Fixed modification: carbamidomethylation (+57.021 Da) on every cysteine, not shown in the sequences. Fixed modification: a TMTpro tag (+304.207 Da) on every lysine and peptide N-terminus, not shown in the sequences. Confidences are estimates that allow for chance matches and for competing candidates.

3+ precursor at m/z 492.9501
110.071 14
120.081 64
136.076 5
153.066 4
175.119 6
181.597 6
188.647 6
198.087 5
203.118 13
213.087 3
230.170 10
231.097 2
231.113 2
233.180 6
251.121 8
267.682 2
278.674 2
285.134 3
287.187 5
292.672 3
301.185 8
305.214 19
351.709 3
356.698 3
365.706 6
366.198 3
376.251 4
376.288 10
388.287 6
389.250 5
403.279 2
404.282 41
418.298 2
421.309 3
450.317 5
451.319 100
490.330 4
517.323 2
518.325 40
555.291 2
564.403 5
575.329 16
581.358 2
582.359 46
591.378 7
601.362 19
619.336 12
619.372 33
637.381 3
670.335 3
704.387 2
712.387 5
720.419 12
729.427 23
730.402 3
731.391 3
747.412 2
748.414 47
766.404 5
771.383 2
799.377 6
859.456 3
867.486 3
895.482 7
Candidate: VNTEFMK - confident, 99%
Monoisotopic mass: 1475.8303 Da
Backbone bonds with an ion: 6 of 6
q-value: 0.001
Stretches of unproven order: none
Fragment assignments:
110.071 14 ?
120.081 64 immonium F
136.076 5 ?
153.066 4 ?
175.119 6 ?
181.597 6 ?
188.647 6 ?
198.087 5 ?
203.118 13 ?
213.087 3 int(TE-H2O)
230.170 10 ?
231.097 2 int(TE)
231.113 2 ?
233.180 6 ?
251.121 8 ?
267.682 2 ?
278.674 2 ?
285.134 3 ?
287.187 5 ?
292.672 3 ?
301.185 8 ?
305.214 19 whole tag
351.709 3 ?
356.698 3 ?
365.706 6 ?
366.198 3 ?
376.251 4 ?
376.288 10 a1
388.287 6 ?
389.250 5 ?
403.279 2 ?
404.282 41 b1
418.298 2 ?
421.309 3 ?
450.317 5 ?
451.319 100 y1
490.330 4 a2
517.323 2 ?
518.325 40 b2
555.291 2 ?
564.403 5 ?
575.329 16 ?
581.358 2 ?
582.359 46 y2
591.378 7 a3
601.362 19 b3-H2O
619.336 12 ?
619.372 33 b3
637.381 3 ?
670.335 3 ?
704.387 2 ?
712.387 5 ?
720.419 12 a4
729.427 23 y3
730.402 3 b4-H2O
731.391 3 b4-NH3
747.412 2 ?
748.414 47 b4
766.404 5 ?
771.383 2 ?
799.377 6 ?
859.456 3 ?
867.486 3 a5
895.482 7 b5
Probable co-eluting peptide: AQDFHWLTR [z=3] - y1 175.119, y3 389.250, y4 575.329, b3 619.336, y5 712.387, b4 766.404, y6 859.456

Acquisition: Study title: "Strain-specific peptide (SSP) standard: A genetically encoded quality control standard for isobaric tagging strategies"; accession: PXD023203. The sample was taken from Mus musculus. The digesting enzyme was trypsin. Precursors were fragmented using HCD; instrument: Orbitrap Eclipse.